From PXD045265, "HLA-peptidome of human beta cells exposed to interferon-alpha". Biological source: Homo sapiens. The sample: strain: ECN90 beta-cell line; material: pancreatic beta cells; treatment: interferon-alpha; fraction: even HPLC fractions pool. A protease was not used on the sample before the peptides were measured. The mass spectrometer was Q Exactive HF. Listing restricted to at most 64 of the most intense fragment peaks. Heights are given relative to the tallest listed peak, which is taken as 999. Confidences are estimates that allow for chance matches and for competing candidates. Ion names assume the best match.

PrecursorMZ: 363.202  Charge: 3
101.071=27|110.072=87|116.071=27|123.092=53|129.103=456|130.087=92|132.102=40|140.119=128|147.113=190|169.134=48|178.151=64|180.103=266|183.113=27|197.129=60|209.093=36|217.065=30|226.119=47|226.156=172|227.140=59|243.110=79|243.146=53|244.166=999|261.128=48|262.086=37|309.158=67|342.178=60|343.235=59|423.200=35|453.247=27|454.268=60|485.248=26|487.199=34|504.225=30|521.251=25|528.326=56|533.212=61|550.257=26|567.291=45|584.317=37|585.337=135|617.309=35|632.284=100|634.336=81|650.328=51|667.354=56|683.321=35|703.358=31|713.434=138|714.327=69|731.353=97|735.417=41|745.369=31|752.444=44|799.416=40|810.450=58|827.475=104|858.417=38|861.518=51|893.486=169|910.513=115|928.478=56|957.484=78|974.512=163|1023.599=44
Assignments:
y1 +K	147.113
y2 +P	244.166
y3 +V	343.235
y5 +NQ	585.337
y6 +K	713.434
y7 +N	827.475
y8 +M(ox)	974.512
b2 +LM(ox)	261.128
b5 +NKN	617.309
b5^2	309.158
b6 +Q	745.369
y1-H2O	129.103
y1-NH3	130.087
y2-H2O	226.156
y2-NH3	227.140
y4-NH3	454.268
y7-NH3	810.450
y8-CH4SO	910.513
y8-NH3	957.484
b2-CH4SO	197.129
int NQ	243.110
int NK	243.146
int M(ox)N	262.086
int NQV	342.178
int NKNQ	485.248
int M(ox)NKN	504.225
imm Q	101.071
Top candidate: LM(ox)NKNQVPK (0.99)
Chemical formula: C46H82N14O14S
Share of listed intensity explained: 61%
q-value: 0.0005
From protein: Eukaryotic translation initiation factor 4 gamma 2 (EIF4G2, P78344)
Observed mass: 1086.584 Da
Stretches of unproven order: none